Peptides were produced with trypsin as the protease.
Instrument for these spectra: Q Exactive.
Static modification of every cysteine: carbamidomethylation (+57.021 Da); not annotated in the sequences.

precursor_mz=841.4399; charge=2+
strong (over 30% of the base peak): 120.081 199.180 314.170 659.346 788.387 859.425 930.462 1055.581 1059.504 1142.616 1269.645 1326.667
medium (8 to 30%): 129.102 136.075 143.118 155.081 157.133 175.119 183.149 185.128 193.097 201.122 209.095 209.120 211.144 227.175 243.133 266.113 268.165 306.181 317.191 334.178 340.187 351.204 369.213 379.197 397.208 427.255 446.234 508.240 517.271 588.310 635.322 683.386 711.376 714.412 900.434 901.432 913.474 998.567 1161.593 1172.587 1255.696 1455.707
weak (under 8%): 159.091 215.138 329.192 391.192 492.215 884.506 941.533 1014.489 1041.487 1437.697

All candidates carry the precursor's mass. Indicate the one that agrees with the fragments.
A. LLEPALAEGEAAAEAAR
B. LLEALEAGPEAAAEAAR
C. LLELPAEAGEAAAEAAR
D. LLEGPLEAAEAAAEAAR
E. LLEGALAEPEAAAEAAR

It's D: LLEGPLEAAEAAAEAAR.

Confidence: 99%
Assignments: {"155.081": "GP internal", "175.119": "y1", "183.149": "PL-28 internal", "199.180": "a2", "211.144": "PL internal", "215.138": "LE-28 internal", "227.175": "b2", "243.133": "LE internal", "268.165": "GPL internal", "314.170": "LEA internal", "317.191": "y3", "340.187": "PLE internal", "397.208": "LEGP internal", "446.234": "y4", "517.271": "y5", "588.310": "y6", "635.322": "y13^2", "659.346": "y7", "788.387": "y8", "859.425": "y9", "930.462": "y10", "1041.487": "y11-18", "1059.504": "y11", "1172.587": "y12", "1269.645": "y13", "1326.667": "y14", "1437.697": "y15-18", "1455.707": "y15"}